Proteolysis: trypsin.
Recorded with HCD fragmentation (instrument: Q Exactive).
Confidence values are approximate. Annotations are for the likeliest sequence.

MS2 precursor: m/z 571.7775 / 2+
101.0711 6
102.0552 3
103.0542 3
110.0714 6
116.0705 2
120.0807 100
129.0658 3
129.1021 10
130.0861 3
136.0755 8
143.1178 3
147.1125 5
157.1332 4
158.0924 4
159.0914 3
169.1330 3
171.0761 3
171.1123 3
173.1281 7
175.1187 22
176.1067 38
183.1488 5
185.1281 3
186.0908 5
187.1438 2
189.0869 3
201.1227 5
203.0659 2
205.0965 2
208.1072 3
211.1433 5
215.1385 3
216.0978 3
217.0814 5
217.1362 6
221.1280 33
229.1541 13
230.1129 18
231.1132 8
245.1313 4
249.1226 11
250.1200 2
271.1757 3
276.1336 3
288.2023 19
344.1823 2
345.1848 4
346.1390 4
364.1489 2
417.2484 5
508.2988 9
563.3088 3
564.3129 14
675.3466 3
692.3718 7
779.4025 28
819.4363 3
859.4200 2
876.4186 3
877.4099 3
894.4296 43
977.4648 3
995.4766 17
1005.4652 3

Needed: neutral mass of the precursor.
(m/z − 1.00728) × 2 = 1141.540 Da.

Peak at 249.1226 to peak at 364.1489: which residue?
The spacing comes out at 115.0263. That corresponds to aspartate (D), residue mass 115.0269.

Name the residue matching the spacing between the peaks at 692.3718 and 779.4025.
The peaks are 87.0307 apart, matching serine (S) with residue mass 87.0320.

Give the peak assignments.
y1 +R = 175.1187; y2 +I = 288.2023; y3 +E = 417.2484; y4 +F = 564.3129; y5 +Q = 692.3718; y6 +S = 779.4025; y7 +D = 894.4296; y8 +T = 995.4766; b2 +FT = 249.1226; b3 +D = 364.1489; y1-NH3 = 158.0924; y2-NH3 = 271.1757; y5-NH3 = 675.3466; y7-H2O = 876.4186; y7-NH3 = 877.4099; y8-H2O = 977.4648; b2-H2O = 231.1132; b3-H2O = 346.1390; a2 = 221.1280; internal-TD-CO = 189.0869; internal-DS = 203.0659; internal-SQ = 216.0978; internal-TD = 217.0814; internal-QF = 276.1336; imm(Q) = 101.0711; imm(E) = 102.0552; imm(F) = 120.0807

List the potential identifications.
FTDSQFEIR (near certain, 99%)

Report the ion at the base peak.
Identity of m/z 120.0807: imm(F) - the immonium ion of phenylalanine.

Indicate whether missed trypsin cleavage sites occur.
No site was missed.